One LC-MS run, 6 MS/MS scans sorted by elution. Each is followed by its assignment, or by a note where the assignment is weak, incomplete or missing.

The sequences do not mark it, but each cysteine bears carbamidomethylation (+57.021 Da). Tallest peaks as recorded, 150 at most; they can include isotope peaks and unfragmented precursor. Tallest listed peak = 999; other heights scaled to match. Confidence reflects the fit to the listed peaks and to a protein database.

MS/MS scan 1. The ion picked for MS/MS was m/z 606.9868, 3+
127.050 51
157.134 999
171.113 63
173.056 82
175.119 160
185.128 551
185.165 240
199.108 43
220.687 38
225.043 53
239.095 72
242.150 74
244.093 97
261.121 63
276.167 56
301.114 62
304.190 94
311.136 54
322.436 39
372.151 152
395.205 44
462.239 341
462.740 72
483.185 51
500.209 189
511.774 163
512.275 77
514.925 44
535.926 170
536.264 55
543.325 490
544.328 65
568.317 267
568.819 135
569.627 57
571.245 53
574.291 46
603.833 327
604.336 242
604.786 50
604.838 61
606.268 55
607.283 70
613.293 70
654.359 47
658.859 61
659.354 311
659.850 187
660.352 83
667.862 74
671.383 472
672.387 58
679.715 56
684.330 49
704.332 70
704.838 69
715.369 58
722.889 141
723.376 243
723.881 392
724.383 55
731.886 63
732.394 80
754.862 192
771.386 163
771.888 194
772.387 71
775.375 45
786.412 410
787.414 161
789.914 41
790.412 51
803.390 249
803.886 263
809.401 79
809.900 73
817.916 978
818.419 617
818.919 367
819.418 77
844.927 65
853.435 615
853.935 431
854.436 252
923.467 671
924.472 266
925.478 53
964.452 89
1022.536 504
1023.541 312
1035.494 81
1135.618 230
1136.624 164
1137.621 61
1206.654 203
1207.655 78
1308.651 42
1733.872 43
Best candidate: LAGN(deam)QQAIVHDQPGITR
Reliability: good, 90%
Other possibilities: LAGNQ(deam)QAIVHDQPGITR (speculative, 10%)
Same sequence; the site is what is uncertain.
Molecular formula: C77H127N25O26
Explained intensity: 80%
Assigned peaks, assuming the first:
- 157.134: a2
- 171.113: GI internal
- 173.056: GN(deam) internal
- 175.119: y1
- 185.128: b2
- 242.150: b3
- 244.093: N(deam)Q internal
- 276.167: y2
- 301.114: GN(deam)Q internal
- 372.151: N(deam)QQ internal
- 462.239: y8 2+
- 462.740: y8 2+ isotope
- 511.774: y9 2+
- 512.275: y9 2+ isotope
- 543.325: y5
- 544.328: y5 isotope
- 568.317: y10 2+
- 568.819: y10 2+ isotope
- 603.833: y11 2+
- 604.336: y11 2+ isotope
- 604.838: y11 2+ 2nd isotope
- 613.293: b6
- 654.359: y6-NH3
- 658.859: y12-H2O 2+
- 659.354: y12-NH3 2+
- 659.850: y12-NH3 2+ isotope
- 660.352: y12-NH3 2+ 2nd isotope
- 667.862: y12 2+
- 671.383: y6
- 672.387: y6 isotope
- 684.330: b7
- 722.889: y13-H2O 2+
- 723.376: y13-NH3 2+
- 723.881: y13-NH3 2+ isotope
- 724.383: y13-NH3 2+ 2nd isotope
- 731.886: y13 2+
- 732.394: y13 2+ isotope
- 786.412: y7
- 787.414: y7 isotope
- 809.401: y15-NH3 2+
- 809.900: y15-NH3 2+ isotope
- 817.916: y15 2+
- 818.419: y15 2+ isotope
- 818.919: y15 2+ 2nd isotope
- 819.418: y15 2+ 3rd isotope
- 844.927: y16-NH3 2+
- 853.435: y16 2+
- 853.935: y16 2+ isotope
- 854.436: y16 2+ 2nd isotope
- 923.467: y8
- 924.472: y8 isotope
- 925.478: y8 2nd isotope
- 1022.536: y9
- 1023.541: y9 isotope
- 1135.618: y10
- 1136.624: y10 isotope
- 1137.621: y10 2nd isotope
- 1206.654: y11
- 1207.655: y11 isotope

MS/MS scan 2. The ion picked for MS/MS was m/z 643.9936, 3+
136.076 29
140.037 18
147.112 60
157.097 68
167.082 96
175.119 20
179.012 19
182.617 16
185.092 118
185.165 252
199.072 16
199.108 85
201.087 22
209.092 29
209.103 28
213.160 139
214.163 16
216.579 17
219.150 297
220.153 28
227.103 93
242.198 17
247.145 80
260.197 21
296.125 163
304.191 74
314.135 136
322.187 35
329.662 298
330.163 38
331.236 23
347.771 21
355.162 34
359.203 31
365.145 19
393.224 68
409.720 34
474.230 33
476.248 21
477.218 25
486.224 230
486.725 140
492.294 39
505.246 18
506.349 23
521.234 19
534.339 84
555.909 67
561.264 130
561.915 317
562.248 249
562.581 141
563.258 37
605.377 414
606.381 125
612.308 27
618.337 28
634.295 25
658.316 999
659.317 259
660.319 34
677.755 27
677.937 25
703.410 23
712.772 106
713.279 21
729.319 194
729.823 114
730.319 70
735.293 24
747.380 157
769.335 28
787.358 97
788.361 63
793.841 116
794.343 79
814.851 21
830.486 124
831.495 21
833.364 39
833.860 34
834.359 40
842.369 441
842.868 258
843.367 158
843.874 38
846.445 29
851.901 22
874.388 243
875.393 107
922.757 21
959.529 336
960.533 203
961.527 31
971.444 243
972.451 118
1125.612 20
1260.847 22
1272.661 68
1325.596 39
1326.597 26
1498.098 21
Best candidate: IVLAHAPGAEPSEPSS(fo)PSR
Reliability: fair, 80%
Other possibilities: IVLAHAPGAEPSEPS(fo)SPSR (speculative, 5%)
Same sequence; the site is what is uncertain.
Assigned peaks, assuming the first:
- 157.097: PS-CO internal
- 167.082: PS-H2O internal
- 175.119: y1
- 185.092: PS internal
- 185.165: a2
- 199.108: EP-CO internal
- 201.087: AE internal
- 209.092: EP-H2O internal
- 209.103: AH internal
- 213.160: b2
- 214.163: b2 isotope
- 227.103: EP internal
- 296.125: EPS-H2O internal
- 314.135: EPS internal
- 322.187: LAH internal
- 329.662: y6 2+
- 330.163: y6 2+ isotope
- 355.162: PGAE internal
- 359.203: y3
- 393.224: LAHA internal
- 474.230: y4
- 477.218: y9-H2O 2+
- 486.224: y9 2+
- 486.725: y9 2+ isotope
- 534.339: b5
- 561.264: y5
- 605.377: b6
- 606.381: b6 isotope
- 658.316: y6
- 659.317: y6 isotope
- 660.319: y6 2nd isotope
- 787.358: y7
- 788.361: y7 isotope
- 830.486: b9
- 831.495: b9 isotope
- 874.388: y8
- 875.393: y8 isotope
- 959.529: b10
- 960.533: b10 isotope
- 971.444: y9
- 972.451: y9 isotope
- 1125.612: b12-H2O
- 1272.661: b13
- 1325.596: y13
- 1326.597: y13 isotope

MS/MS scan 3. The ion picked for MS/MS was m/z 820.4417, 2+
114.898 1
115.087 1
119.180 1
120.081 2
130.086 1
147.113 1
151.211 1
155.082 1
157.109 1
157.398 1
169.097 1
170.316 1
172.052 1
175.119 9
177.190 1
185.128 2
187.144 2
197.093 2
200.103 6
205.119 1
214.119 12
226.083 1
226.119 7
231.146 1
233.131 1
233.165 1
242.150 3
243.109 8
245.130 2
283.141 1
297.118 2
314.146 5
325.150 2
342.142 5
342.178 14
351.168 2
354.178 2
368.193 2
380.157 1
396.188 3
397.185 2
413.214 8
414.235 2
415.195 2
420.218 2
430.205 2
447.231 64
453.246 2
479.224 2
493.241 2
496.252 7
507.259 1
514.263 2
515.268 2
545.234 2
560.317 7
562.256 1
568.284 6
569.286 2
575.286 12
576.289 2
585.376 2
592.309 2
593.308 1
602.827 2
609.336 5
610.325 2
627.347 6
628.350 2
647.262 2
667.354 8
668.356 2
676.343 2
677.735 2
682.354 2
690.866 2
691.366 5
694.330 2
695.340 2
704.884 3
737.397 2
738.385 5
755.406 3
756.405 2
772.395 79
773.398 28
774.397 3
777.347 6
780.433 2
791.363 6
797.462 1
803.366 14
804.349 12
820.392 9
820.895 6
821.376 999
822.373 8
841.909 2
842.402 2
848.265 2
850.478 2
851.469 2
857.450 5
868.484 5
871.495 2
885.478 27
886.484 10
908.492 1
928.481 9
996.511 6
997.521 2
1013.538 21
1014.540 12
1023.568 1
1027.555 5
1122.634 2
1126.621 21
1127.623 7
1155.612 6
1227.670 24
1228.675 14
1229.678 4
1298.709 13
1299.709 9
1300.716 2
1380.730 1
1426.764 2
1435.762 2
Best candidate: VNQATLQIPDRQAVS
Reliability: firm, 99%
Molecular formula: C69H118N22O24
Explained intensity: 25%
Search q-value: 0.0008
Peptide ends: one end was not made by the enzyme
Assigned peaks:
- 197.093: b2-NH3
- 200.103: QA internal
- 205.119: y2
- 214.119: b2
- 242.150: LQ internal
- 243.109: NQ internal
- 314.146: NQA internal
- 325.150: b3-NH3
- 342.178: b3
- 396.188: b4-NH3
- 413.214: b4
- 414.235: QATL internal
- 415.195: NQAT internal
- 496.252: b5-H2O
- 514.263: b5
- 515.268: b5 isotope
- 560.317: y5
- 568.284: PDRQA internal
- 569.286: PDRQA internal isotope
- 609.336: b6-H2O
- 610.325: b6-NH3
- 627.347: b6
- 628.350: b6 isotope
- 667.354: PDRQAV internal
- 668.356: PDRQAV internal isotope
- 704.884: y13-H2O 2+
- 737.397: b7-H2O
- 738.385: b7-NH3
- 755.406: b7
- 756.405: b7 isotope
- 772.395: y7
- 773.398: y7 isotope
- 774.397: y7 2nd isotope
- 850.478: b8-H2O
- 851.469: b8-NH3
- 868.484: b8
- 885.478: y8
- 886.484: y8 isotope
- 996.511: y9-NH3
- 997.521: y9-NH3 isotope
- 1013.538: y9
- 1014.540: y9 isotope
- 1126.621: y10
- 1127.623: y10 isotope
- 1227.670: y11
- 1228.675: y11 isotope
- 1229.678: y11 2nd isotope
- 1298.709: y12
- 1299.709: y12 isotope
- 1300.716: y12 2nd isotope
- 1426.764: y13
- 1435.762: b13

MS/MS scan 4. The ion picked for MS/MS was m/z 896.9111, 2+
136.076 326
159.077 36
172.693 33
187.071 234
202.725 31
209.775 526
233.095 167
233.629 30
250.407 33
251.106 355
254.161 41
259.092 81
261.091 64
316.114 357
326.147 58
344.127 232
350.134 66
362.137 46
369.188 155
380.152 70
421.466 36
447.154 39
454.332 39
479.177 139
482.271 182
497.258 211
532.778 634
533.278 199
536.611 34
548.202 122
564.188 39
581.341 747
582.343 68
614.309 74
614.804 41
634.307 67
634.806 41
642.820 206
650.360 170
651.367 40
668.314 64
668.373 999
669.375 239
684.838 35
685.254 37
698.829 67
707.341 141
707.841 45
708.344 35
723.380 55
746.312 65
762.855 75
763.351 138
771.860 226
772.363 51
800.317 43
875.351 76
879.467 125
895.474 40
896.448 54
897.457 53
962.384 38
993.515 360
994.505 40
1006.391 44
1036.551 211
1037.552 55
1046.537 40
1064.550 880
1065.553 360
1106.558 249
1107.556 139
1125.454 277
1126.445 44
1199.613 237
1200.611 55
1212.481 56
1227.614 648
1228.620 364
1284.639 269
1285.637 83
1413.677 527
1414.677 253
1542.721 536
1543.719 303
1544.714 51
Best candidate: RPDIVSPGGNAYGEEMT
Reliability: firm, 99%
Molecular formula: C75H117N21O28S
Explained intensity: 86%
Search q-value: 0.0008
Peptide ends: one end was not made by the enzyme
Assigned peaks:
- 136.076: immonium Y
- 159.077: GE-CO internal
- 187.071: GE internal
- 233.095: y2-H2O
- 251.106: y2
- 254.161: b2
- 259.092: EE internal
- 261.091: EM internal
- 316.114: GEE internal
- 326.147: PGGN internal
- 350.134: YGE internal
- 362.137: y3-H2O
- 369.188: b3
- 380.152: y3
- 447.154: GEEM internal
- 479.177: YGEE internal
- 482.271: b4
- 497.258: b10 2+
- 532.778: b11 2+
- 533.278: b11 2+ isotope
- 548.202: y5-H2O
- 581.341: b5
- 582.343: b5 isotope
- 614.309: b12 2+
- 634.307: b13-NH3 2+
- 634.806: b13-NH3 2+ isotope
- 642.820: b13 2+
- 650.360: b6-H2O
- 651.367: b6-H2O isotope
- 668.373: b6
- 669.375: b6 isotope
- 698.829: b14-NH3 2+
- 707.341: b14 2+
- 707.841: b14 2+ isotope
- 708.344: b14 2+ 2nd isotope
- 762.855: b15-H2O 2+
- 763.351: b15-NH3 2+
- 771.860: b15 2+
- 772.363: b15 2+ isotope
- 800.317: y7
- 879.467: b9
- 993.515: b10
- 1036.551: a11
- 1037.552: a11 isotope
- 1046.537: b11-H2O
- 1064.550: b11
- 1065.553: b11 isotope
- 1125.454: y11
- 1199.613: a12
- 1200.611: a12 isotope
- 1212.481: y12
- 1227.614: b12
- 1228.620: b12 isotope
- 1284.639: b13
- 1285.637: b13 isotope
- 1413.677: b14
- 1414.677: b14 isotope
- 1542.721: b15
- 1543.719: b15 isotope
- 1544.714: b15 2nd isotope

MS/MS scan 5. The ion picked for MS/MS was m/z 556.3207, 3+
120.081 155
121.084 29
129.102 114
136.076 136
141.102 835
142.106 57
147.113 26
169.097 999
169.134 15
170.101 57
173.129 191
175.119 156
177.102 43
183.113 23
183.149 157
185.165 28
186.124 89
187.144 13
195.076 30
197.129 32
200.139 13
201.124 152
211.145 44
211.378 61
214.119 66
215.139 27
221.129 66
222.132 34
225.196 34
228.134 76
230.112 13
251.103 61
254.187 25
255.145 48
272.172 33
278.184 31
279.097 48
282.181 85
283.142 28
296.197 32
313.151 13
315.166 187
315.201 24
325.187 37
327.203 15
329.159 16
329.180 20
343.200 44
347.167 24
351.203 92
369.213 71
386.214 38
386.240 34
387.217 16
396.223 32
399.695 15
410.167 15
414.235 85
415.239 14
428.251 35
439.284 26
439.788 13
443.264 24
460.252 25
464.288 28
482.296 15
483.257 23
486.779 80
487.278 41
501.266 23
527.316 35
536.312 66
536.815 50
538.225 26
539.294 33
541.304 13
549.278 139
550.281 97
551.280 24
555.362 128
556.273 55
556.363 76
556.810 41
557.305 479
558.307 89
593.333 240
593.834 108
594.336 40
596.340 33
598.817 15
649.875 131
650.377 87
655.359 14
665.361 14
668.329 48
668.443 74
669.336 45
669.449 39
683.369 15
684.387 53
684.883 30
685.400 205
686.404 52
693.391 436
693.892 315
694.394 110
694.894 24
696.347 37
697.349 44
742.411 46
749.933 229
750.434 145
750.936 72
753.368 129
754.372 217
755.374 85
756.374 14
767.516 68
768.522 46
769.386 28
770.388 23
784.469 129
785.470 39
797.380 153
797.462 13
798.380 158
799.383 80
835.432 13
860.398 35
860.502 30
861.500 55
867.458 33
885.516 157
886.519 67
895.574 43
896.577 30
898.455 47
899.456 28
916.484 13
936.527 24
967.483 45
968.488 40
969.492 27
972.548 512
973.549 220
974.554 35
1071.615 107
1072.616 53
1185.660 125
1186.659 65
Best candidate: (+26)-AAISINVSTVKPLGDR
Reliability: good, 85%
Explained intensity: 63%
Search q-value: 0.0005
Assigned peaks:
- 141.102: a2
- 142.106: a2 isotope
- 169.097: b2
- 170.101: b2 isotope
- 173.129: IS-CO internal
- 175.119: y1
- 183.113: IS-H2O internal
- 183.149: PL-CO internal
- 186.124: NV-CO internal
- 200.139: IN-CO internal
- 201.124: IS internal
- 211.145: PL internal
- 214.119: NV internal
- 228.134: IN internal
- 254.187: a3
- 282.181: b3
- 315.166: SIN internal
- 327.203: INV internal
- 329.159: y3-H2O
- 343.200: y6 2+
- 347.167: y3
- 351.203: b4-H2O
- 369.213: b4
- 414.235: SINV internal
- 415.239: SINV internal isotope
- 428.251: ISIN internal
- 443.264: y8 2+
- 460.252: y4
- 464.288: b5-H2O
- 482.296: b5
- 486.779: y9 2+
- 487.278: y9 2+ isotope
- 536.312: y10 2+
- 536.815: y10 2+ isotope
- 539.294: y5-H2O
- 593.333: y11 2+
- 593.834: y11 2+ isotope
- 594.336: y11 2+ 2nd isotope
- 596.340: b6
- 649.875: y12 2+
- 650.377: y12 2+ isotope
- 684.387: y13-H2O 2+
- 684.883: y13-H2O 2+ isotope
- 685.400: y6
- 686.404: y6 isotope
- 693.391: y13 2+
- 693.892: y13 2+ isotope
- 694.394: y13 2+ 2nd isotope
- 694.894: y13 2+ 3rd isotope
- 749.933: y14 2+
- 750.434: y14 2+ isotope
- 750.936: y14 2+ 2nd isotope
- 784.469: y7
- 785.470: y7 isotope
- 885.516: y8
- 886.519: y8 isotope
- 972.548: y9
- 973.549: y9 isotope
- 974.554: y9 2nd isotope
- 1071.615: y10
- 1072.616: y10 isotope
- 1185.660: y11
- 1186.659: y11 isotope

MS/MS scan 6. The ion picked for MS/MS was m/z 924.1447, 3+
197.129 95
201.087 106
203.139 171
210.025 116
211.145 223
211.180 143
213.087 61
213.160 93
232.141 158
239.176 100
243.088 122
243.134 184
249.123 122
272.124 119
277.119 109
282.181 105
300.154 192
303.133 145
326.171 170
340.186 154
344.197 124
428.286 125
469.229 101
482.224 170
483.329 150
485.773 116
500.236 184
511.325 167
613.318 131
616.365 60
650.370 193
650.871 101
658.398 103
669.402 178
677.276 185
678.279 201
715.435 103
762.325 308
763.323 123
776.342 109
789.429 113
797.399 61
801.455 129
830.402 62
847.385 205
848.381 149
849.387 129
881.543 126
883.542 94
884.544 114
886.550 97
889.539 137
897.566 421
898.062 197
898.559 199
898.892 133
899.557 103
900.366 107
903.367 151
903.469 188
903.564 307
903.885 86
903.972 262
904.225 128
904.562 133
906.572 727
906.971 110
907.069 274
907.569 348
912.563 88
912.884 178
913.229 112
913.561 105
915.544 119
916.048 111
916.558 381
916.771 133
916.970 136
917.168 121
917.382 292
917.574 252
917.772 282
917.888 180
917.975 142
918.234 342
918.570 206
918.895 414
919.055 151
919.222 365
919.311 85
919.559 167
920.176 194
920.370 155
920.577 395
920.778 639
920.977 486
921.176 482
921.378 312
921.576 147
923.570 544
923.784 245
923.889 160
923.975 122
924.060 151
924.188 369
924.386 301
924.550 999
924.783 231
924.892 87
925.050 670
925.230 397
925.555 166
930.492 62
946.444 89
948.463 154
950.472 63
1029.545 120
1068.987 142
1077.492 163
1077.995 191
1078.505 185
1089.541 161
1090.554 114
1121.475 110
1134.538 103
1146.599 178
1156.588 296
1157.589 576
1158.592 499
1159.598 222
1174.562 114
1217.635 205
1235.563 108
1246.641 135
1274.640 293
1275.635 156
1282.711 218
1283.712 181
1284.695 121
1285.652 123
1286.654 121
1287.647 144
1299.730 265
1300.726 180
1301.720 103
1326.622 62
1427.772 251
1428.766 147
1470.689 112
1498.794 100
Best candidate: VPACALANLTDSQEPQM(ox)LVVDLLQK at M+1
Reliability: speculative, 25%
Assigned peaks:
- 197.129: b2
- 483.329: y4-H2O
- 616.365: y5
- 650.370: y11 2+
- 650.871: y11 2+ isotope
- 715.435: y6
- 797.399: b8
- 1282.711: y11-NH3
- 1283.712: y11-NH3 isotope
- 1299.730: y11
- 1300.726: y11 isotope
- 1301.720: y11 2nd isotope
- 1470.689: b14

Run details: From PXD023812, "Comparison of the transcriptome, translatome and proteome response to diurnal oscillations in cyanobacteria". The sample material stems from Synechocystis sp. PCC 6803 substr. GT-I. Conditions of this sample: strain: PCC 6803 substrain GT-I; material: cells; medium: BG-11; setting: turbidostat photobioreactor, artificial day-night light regime, 7% CO2. The digestion used trypsin. MS2 spectra: HCD, acquired on Q Exactive HF.